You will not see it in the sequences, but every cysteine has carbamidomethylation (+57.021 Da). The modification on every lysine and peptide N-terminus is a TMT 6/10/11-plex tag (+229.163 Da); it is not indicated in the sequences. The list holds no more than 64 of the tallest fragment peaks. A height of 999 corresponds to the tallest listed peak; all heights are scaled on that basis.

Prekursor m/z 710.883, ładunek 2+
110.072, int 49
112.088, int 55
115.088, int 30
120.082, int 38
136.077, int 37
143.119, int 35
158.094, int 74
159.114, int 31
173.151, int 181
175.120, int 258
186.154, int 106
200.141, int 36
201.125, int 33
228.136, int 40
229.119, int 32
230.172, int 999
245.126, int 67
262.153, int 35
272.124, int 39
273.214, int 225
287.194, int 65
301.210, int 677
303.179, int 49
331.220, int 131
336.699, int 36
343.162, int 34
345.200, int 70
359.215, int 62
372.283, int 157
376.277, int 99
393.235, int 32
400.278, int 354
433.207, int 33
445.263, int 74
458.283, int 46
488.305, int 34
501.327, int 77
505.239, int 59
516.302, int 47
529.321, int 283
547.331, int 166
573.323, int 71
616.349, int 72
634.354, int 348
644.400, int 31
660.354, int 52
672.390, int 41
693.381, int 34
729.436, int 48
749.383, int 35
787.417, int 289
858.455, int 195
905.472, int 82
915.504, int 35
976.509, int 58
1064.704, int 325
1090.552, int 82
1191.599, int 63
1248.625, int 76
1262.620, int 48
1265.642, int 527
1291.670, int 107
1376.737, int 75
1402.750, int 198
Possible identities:
* TNAGVDAISTSR | almost certain
Modifications: only the fixed ones
Elemental formula: C55[13C]4H102N17[15N]O22
Calculated monoisotopic mass: 1419.7521 Da
Backbone bonds with an ion: 9 of 11
Assignments:
110.072, int 49 [?]
112.088, int 55 [Imm-R-NH3]
115.088, int 30 [?]
120.082, int 38 [?]
136.077, int 37 [?]
143.119, int 35 [?]
158.094, int 74 [y1-NH3]
159.114, int 31 [?]
173.151, int 181 [?]
175.120, int 258 [y1]
186.154, int 106 [?]
200.141, int 36 [?]
201.125, int 33 [?]
228.136, int 40 [internal AGV]
229.119, int 32 [?]
230.172, int 999 [whole tag]
245.126, int 67 [y2-NH3]
262.153, int 35 [y2]
272.124, int 39 [internal GVD]
273.214, int 225 [?]
287.194, int 65 [?]
301.210, int 677 [?]
303.179, int 49 [?]
331.220, int 131 [b1]
336.699, int 36 [?]
343.162, int 34 [internal AGVD]
345.200, int 70 [?]
359.215, int 62 [?]
372.283, int 157 [?]
376.277, int 99 [?]
393.235, int 32 [?]
400.278, int 354 [?]
433.207, int 33 [y4-NH3]
445.263, int 74 [b2]
458.283, int 46 [?]
488.305, int 34 [a3]
501.327, int 77 [?]
505.239, int 59 [?]
516.302, int 47 [b3]
529.321, int 283 [?]
547.331, int 166 [?]
573.323, int 71 [b4]
616.349, int 72 [y6-H2O]
634.354, int 348 [y6]
644.400, int 31 [a5]
660.354, int 52 [?]
672.390, int 41 [b5]
693.381, int 34 [?]
729.436, int 48 [?]
749.383, int 35 [y7]
787.417, int 289 [b6]
858.455, int 195 [b7]
905.472, int 82 [y9]
915.504, int 35 [?]
976.509, int 58 [y10]
1064.704, int 325 [?]
1090.552, int 82 [y11]
1191.599, int 63 [?]
1248.625, int 76 [?]
1262.620, int 48 [?]
1265.642, int 527 [?]
1291.670, int 107 [?]
1376.737, int 75 [?]
1402.750, int 198 [?]

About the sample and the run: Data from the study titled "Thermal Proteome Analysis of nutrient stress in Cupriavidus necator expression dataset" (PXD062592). The sample was obtained from Cupriavidus necator H16. Experimental condition: strain: H16; material: cells. Digested with trypsin. Spectrometer: Q Exactive. These are deconvoluted peaks, so an ion of higher charge, the precursor included, can appear at its 1+ m/z.